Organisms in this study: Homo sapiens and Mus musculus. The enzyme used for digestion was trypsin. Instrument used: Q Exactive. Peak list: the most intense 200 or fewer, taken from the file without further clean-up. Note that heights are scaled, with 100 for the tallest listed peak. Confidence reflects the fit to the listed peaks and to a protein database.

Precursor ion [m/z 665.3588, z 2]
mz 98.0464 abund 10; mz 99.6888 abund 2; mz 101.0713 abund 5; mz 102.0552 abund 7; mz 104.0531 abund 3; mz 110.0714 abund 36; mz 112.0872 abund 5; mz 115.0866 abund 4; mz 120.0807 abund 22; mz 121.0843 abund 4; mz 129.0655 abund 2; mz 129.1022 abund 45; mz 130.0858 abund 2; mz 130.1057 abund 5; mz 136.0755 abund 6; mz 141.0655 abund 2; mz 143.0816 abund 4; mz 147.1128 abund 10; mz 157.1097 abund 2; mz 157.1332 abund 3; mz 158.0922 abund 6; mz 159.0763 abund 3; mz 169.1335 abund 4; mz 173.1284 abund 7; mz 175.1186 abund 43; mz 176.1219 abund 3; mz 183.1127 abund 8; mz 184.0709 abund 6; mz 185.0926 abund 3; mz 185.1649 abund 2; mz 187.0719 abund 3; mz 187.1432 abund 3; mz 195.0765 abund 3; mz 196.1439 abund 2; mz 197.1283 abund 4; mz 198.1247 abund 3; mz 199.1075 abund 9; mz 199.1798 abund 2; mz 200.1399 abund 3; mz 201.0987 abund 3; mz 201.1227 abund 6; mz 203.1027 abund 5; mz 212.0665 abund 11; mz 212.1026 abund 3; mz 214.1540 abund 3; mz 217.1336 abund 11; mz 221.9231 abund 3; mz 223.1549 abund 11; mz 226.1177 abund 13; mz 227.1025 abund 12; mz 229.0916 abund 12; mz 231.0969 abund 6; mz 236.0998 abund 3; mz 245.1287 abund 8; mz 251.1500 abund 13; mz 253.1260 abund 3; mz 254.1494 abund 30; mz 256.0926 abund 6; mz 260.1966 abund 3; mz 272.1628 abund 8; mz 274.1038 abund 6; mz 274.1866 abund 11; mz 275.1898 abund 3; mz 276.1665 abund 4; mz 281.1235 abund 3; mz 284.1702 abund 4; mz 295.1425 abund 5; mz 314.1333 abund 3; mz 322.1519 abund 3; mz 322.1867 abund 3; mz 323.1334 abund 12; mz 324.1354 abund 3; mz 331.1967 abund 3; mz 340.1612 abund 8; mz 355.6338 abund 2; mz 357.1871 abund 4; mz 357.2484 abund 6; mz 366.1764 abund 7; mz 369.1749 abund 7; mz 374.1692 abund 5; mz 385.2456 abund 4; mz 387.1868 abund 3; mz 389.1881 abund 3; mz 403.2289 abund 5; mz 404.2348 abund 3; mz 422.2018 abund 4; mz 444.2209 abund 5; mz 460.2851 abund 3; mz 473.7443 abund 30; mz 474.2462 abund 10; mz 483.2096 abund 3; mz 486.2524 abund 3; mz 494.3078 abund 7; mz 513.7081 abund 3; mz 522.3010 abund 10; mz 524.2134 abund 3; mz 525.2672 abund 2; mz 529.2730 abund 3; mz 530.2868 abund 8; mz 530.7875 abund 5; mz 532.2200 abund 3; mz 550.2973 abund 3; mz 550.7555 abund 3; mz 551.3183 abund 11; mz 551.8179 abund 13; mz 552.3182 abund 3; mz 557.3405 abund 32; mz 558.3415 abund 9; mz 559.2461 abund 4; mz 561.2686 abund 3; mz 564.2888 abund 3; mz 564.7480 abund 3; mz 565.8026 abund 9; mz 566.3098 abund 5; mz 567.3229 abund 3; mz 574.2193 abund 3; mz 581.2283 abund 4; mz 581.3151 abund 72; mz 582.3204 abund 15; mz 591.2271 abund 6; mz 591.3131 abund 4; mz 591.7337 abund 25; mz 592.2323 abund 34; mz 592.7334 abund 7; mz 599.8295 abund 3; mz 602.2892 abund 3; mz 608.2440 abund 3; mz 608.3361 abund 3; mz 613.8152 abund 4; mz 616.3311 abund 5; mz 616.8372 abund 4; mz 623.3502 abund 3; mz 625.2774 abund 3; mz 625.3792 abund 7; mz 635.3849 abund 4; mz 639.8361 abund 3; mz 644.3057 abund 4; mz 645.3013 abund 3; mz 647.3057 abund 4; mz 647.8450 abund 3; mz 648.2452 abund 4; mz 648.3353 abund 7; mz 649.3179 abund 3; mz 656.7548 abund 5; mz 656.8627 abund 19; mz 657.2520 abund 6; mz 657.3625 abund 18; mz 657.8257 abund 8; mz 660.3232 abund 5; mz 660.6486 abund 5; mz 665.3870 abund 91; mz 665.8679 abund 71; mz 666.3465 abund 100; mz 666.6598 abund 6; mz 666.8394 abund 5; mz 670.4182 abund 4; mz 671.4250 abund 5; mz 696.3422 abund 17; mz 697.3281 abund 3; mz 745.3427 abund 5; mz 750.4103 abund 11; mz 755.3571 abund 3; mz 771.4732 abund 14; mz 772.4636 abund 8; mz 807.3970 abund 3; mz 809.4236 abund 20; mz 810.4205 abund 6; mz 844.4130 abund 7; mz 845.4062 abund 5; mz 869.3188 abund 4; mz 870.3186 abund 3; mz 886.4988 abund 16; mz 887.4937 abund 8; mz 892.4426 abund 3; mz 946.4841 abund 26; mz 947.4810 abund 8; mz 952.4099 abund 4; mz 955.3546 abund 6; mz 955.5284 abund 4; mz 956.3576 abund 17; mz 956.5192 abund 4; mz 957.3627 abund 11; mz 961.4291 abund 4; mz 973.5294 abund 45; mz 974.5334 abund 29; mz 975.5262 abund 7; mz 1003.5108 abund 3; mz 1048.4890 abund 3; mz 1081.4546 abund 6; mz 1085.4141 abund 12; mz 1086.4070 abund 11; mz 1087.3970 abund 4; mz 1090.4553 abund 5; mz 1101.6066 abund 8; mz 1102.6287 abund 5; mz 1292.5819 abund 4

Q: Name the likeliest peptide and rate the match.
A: NNKSDTLPLATR [0.99]

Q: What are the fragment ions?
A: {"112.0872": "imm. R-NH3", "157.1097": "y1-H2O", "158.0922": "y1-NH3", "175.1186": "y1", "176.1219": "y1 isotope", "201.0987": "a2", "212.0665": "b2-NH3", "229.0916": "b2", "276.1665": "y2", "340.1612": "b3-NH3", "357.1871": "b3", "387.1868": "b7^2+", "444.2209": "b4", "460.2851": "y4", "551.3183": "y10^2+", "551.8179": "y10^2+ isotope", "552.3182": "y10^2+ 2nd isotope", "557.3405": "y5", "558.3415": "y5 isotope", "559.2461": "b5", "599.8295": "y11-NH3^2+", "608.3361": "y11^2+", "670.4182": "y6", "755.3571": "b7-H2O", "771.4732": "y7", "886.4988": "y8", "955.5284": "y9-H2O", "973.5294": "y9", "974.5334": "y9 isotope"}
Looks chimeric with: VTAIHIDPATHR, charge 2, m/z 665.87; its peaks: b2 201.1227, b4 385.2456, b5 522.3010, y5 581.3151, b6 635.3849, y6 696.3422, b7 750.4103, y7 809.4236, y8 946.4841